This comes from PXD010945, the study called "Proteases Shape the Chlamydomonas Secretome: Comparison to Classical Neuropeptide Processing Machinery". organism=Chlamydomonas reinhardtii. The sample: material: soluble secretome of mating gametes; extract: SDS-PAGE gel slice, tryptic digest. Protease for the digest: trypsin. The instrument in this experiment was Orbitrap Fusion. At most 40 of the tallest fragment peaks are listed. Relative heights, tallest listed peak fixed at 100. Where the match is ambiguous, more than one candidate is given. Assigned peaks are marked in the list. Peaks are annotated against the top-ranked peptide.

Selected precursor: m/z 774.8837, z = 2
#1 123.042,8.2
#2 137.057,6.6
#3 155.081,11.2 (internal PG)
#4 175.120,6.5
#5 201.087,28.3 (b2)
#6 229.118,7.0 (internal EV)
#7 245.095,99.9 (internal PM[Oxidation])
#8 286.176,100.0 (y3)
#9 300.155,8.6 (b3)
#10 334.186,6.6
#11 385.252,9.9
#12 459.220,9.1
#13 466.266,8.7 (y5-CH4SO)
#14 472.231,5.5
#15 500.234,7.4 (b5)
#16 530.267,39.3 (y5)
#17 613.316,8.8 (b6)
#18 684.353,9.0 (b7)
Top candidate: AEVEALATSFPM[Oxidation]PGL (almost certain, 99%)
Precursor error: -0.8 ppm; Intensity explained: 86%; From protein: Serine hydroxymethyltransferase (CHLRE_09g411900v5, A8J4R9); Organism: Chlamydomonas reinhardtii; Observed mass: 1547.753 Da; Order not fixed by the main ion series: A1-E2, E4-A5, T8-F10, P11-M12, P13-L15